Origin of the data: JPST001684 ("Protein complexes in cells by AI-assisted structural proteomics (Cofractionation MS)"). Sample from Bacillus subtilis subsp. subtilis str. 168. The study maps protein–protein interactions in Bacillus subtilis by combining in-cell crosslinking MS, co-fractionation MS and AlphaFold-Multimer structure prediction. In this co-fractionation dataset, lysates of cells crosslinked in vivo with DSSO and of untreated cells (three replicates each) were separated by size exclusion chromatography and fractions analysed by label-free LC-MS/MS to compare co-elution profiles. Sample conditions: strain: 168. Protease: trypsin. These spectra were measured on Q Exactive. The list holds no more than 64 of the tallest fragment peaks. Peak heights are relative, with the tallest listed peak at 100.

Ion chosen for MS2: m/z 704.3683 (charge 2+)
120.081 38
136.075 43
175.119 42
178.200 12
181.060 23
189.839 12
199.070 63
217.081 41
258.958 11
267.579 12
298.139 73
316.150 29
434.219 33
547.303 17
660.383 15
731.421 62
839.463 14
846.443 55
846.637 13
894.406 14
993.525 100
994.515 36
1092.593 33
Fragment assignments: 120.081 (imm. F), 175.119 (y1), 199.070 (b2-H2O), 217.081 (b2), 298.139 (b3-H2O), 316.150 (b3), 434.219 (y3), 547.303 (y4), 660.383 (y5), 731.421 (y6), 846.443 (y7), 993.525 (y8), 1092.593 (y9)
Shortlist:
- ESVVFDAILMQR 0.99
PTMs: none | Chemical formula: C62H102N16O19S | Matched intensity: 76% | Backbone bonds with an ion: 9 of 11 | Protein: Large ribosomal subunit protein uL4 (rplD, P42921) | Cleavage: one end was not made by the enzyme | Order not fixed by the main ion series: E1-S2, M10-Q11